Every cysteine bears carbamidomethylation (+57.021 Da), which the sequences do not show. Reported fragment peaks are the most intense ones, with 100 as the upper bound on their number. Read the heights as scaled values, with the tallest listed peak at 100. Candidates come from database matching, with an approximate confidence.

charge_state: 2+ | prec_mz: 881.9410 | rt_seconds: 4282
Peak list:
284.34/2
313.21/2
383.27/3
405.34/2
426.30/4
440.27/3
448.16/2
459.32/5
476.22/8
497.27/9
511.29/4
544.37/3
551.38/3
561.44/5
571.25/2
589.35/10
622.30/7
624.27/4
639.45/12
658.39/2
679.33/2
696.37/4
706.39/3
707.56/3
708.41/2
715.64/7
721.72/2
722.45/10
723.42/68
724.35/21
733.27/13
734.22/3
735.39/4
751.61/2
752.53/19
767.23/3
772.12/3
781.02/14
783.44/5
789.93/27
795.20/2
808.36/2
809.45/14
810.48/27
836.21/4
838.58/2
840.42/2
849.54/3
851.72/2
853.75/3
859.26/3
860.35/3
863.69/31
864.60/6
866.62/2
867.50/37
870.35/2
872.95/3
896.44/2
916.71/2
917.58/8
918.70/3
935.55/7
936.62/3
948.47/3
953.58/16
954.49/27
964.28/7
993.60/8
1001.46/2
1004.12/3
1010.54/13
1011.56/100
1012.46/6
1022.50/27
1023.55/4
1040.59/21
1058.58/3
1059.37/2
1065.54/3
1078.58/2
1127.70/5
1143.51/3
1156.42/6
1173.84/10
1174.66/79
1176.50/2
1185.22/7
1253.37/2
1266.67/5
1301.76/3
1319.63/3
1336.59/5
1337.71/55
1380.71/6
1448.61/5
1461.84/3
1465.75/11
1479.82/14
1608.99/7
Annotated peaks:
| m/z | ion |
|---|---|
| 1011.56 | y_10 |
| 1174.66 | y_11 |
| 723.42 | y_6 |
| 1337.71 | y_12 |
| 867.50 | y_8 |
| 810.48 | y_7 |
| 954.49 | y_9 |
| 1022.50 | b_10-H2O |
| 789.93 | y_14(2+) |
| 724.35 | y_6 13C |
| 1040.59 | b_10 |
| 752.53 | b_6 |
| 953.58 | b_9 |
| 1479.82 | b_14 |
| 781.02 | y_14-H2O(2+) |
| 809.45 | b_7 |
| 733.27 | y_13(2+) |
| 1465.75 | y_13 |
| 589.35 | b_5 |
| 497.27 | y_4 |
| 993.60 | y_10-H2O |
| 935.55 | b_9-H2O |
| 1012.46 | y_10 13C |
| 1380.71 | b_13 |
| 1266.67 | b_12 |
| 561.44 | a_5 |
| 735.39 | b_6-NH3 |
| 426.30 | b_4 |
| 1461.84 | b_14-H2O |
| 706.39 | y_6-NH3 |
| 849.54 | y_8-H2O |
| 383.27 | y_3 |
| 1319.63 | y_12-H2O |
| 284.34 | y_2 |
| 896.44 | b_8 |
Best candidate: IAIQYYGSGSPENVEK(+8)
Reliability: 99%
Also possible: none found
Modifications: a heavy SILAC label on K16 | Precursor error: +0.5 ppm | Explained intensity: 70% | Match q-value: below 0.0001 | Protein: Elastin-binding protein EbpS (ebpS, A6QH29) | Location: 450-465 | Observed mass: 1761.867 Da

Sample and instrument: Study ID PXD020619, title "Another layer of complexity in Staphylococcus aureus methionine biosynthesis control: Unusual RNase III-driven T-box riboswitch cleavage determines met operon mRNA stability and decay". The sample was sourced from Staphylococcus aureus subsp. aureus str. Newman. The digesting enzyme was trypsin. Which fragmentation method? CID. Fragment masses are of low resolution, good to about 0.5 m/z.